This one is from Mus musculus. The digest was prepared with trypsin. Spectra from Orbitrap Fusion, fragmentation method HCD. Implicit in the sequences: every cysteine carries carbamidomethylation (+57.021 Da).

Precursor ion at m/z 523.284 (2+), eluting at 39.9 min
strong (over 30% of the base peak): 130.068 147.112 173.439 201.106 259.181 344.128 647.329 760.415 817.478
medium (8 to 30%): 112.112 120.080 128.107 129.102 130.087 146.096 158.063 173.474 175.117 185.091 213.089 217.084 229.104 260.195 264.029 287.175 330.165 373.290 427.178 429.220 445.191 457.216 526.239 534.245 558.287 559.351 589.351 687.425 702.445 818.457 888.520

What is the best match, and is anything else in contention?
* [Delta:H(2)C(2)]-MADLSELLK (0.90)

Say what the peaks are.
y(1)-H2O (129.102); a(1) (130.068); y(1)-NH3 (130.087); y(1) (147.112); b(1) (158.063); a(2) (201.106); int. SE (217.084); b(2) (229.104); y(2) (260.195); int. LSE (330.165); b(3) (344.128); a(4) (429.220); int. DLSE (445.191); b(4) (457.216); b(5)-H2O (526.239); y(5) (589.351); y(6) (702.445); y(7) (817.478); y(8) (888.520)

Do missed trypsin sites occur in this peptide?
None were missed.

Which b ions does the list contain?
b1, b2, b3 and b4.

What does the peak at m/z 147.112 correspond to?
That peak, m/z 147.112, is y(1): the last residue (K), charge 1+.